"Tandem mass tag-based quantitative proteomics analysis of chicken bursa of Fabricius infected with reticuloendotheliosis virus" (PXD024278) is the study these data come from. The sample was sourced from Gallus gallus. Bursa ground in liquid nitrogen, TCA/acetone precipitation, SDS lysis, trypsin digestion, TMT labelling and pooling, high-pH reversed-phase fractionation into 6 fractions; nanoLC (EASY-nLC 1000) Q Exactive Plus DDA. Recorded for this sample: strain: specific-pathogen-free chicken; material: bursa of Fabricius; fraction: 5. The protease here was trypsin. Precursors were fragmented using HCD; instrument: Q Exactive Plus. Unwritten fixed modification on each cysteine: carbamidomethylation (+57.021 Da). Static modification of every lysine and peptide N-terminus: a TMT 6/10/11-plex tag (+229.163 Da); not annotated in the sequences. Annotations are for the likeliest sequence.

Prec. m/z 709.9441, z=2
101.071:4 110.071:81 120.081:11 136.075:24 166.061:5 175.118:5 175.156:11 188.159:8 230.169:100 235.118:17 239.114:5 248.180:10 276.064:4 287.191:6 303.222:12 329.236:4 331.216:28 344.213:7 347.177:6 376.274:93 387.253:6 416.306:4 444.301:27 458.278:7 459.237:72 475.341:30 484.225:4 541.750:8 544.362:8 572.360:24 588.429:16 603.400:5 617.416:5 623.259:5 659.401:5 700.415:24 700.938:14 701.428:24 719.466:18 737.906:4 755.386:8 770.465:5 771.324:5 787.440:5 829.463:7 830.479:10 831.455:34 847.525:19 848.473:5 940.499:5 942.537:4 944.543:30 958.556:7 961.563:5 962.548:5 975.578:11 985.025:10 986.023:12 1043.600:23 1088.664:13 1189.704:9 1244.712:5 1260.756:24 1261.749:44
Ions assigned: 376.274 = y1, 475.341 = y2, 588.429 = y3, 719.466 = y4, 847.525 = y5, 975.578 = y6, 1088.664 = y7, 331.216 = b1, 444.301 = b2, 572.360 = b3, 700.415 = b4, 831.455 = b5, 944.543 = b6, 1043.600 = b7, 958.556 = y6-NH3, 303.222 = a1, 416.306 = a2, 544.362 = a3, 700.938 = precursor-H2O²⁺, 701.428 = precursor-NH3²⁺, 101.071 = Q immonium, 230.169 = tag ion
Likeliest peptide: TLQQMLVK
Estimated confidence: firm, 99%
Alternative assignments: nothing close
Modified residues: only the fixed ones; Molecular formula: C58[13C]8H117N13[15N]2O16S; Monoisotopic mass: 1417.8733 Da; Precursor error: +0.3 ppm; Backbone bonds with an ion: 7 of 7; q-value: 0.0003; Protein's organism: Gallus gallus